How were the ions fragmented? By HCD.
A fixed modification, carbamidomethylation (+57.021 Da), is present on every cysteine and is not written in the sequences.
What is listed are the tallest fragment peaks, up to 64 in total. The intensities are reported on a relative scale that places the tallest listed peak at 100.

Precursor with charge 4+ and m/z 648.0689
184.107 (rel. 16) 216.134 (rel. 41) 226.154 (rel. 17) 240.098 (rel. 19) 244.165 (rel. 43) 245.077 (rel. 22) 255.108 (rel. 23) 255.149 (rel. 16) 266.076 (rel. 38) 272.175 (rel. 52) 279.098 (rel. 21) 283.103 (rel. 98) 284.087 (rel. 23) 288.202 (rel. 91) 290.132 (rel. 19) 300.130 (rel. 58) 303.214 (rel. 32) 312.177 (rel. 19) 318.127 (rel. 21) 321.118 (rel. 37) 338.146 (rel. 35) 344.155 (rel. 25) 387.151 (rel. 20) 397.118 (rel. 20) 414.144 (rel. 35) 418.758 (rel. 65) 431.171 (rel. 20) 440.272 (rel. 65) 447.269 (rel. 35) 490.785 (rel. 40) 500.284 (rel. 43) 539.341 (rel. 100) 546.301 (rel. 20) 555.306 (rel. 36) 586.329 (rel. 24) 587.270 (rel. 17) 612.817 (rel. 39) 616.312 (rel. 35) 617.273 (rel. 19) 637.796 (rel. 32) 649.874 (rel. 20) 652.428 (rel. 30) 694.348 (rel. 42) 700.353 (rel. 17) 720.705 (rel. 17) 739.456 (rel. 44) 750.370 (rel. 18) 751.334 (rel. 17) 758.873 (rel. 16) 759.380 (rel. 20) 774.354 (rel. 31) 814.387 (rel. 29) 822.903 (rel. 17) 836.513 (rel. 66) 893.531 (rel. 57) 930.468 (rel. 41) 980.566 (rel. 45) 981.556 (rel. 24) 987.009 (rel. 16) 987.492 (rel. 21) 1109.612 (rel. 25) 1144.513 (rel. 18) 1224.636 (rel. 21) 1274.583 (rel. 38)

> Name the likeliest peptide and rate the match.
[+43.0058]-QQMWISKQEYDESGPSIVHRK
Estimated confidence: secure, 99%

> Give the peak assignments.
mz,ion
303.21,y2
440.27,y3
539.34,y4
652.43,y5
739.46,y6
836.51,y7
418.76,y7++
893.53,y8
447.27,y8++
980.57,y9
490.79,y9++
1109.61,y10
555.31,y10++
1224.64,y11
612.82,y11++
694.35,y12++
758.87,y13++
822.90,y14++
930.47,y16++
987.01,y17++
300.13,b2
431.17,b3
546.30,y10-H2O++
814.39,y14-NH3++
283.10,b2-NH3
414.14,b3-NH3
216.13,internal SK
245.08,internal DE
279.10,internal YD
290.13,internal MW-CO
318.13,internal MW
759.38,y13++ 13C